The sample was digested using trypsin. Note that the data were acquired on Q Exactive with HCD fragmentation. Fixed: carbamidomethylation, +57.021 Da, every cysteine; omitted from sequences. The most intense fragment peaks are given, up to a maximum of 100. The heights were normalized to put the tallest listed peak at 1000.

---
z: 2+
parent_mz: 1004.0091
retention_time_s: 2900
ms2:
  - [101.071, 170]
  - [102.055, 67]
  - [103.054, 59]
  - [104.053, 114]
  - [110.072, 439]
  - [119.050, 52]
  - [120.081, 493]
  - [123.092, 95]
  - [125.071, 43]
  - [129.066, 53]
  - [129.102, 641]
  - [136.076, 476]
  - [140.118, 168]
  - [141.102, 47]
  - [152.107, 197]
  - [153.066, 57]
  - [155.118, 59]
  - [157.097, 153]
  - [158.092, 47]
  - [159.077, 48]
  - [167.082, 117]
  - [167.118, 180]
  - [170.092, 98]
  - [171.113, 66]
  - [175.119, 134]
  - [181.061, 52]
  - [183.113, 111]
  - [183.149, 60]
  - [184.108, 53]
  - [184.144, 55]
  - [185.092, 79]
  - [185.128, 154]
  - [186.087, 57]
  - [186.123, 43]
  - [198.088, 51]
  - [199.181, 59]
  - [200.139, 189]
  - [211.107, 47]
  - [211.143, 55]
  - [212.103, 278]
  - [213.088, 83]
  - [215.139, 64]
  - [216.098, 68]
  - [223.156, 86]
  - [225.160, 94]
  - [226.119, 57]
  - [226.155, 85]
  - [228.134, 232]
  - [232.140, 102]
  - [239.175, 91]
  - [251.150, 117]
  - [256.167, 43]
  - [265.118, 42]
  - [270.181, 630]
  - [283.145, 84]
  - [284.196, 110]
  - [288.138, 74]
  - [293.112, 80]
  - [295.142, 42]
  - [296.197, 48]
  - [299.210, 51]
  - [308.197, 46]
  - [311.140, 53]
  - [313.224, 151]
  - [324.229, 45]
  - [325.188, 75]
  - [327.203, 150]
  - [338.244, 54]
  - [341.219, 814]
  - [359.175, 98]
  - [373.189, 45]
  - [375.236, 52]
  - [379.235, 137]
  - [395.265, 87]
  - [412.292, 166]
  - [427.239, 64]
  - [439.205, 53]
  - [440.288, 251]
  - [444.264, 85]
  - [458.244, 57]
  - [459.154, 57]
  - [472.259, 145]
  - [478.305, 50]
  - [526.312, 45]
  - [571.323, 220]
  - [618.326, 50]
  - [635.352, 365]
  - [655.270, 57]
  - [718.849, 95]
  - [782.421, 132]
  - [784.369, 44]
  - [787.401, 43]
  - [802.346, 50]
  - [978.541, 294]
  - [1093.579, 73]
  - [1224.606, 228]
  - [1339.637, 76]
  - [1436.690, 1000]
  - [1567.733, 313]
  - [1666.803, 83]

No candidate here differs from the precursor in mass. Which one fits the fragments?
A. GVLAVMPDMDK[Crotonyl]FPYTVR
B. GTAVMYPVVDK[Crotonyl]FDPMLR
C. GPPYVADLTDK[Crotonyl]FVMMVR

Choice A (GVLAVMPDMDK[Crotonyl]FPYTVR).

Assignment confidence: very high
Assignments: 1436.690 (y11) | 341.219 (b4) | 129.102 (a2) | 270.181 (b3) | 120.081 (immonium F) | 136.076 (immonium Y) | 635.352 (y5) | 1567.733 (y12) | 978.541 (y7) | 440.288 (b5) | 1224.606 (y9) | 571.323 (b6) | 412.292 (a5) | 185.128 (int. LA) | 157.097 (b2) | 313.224 (a4) | 175.119 (y1) | 782.421 (y6) | 104.053 (immonium M) | 284.196 (int. VLA) | 718.849 (y11++) | 213.088 (int. PD) | 1666.803 (y13) | 185.092 (int. PD-CO) | 1339.637 (y10) | 1093.579 (y8) | 171.113 (int. AV) | 459.154 (int. PDMD) | 375.236 (y3) | 618.326 (y5-NH3) | 802.346 (int. PDMDK[Crotonyl]F) | 158.092 (y1-NH3) | 784.369 (y12++) | 265.118 (int. YT)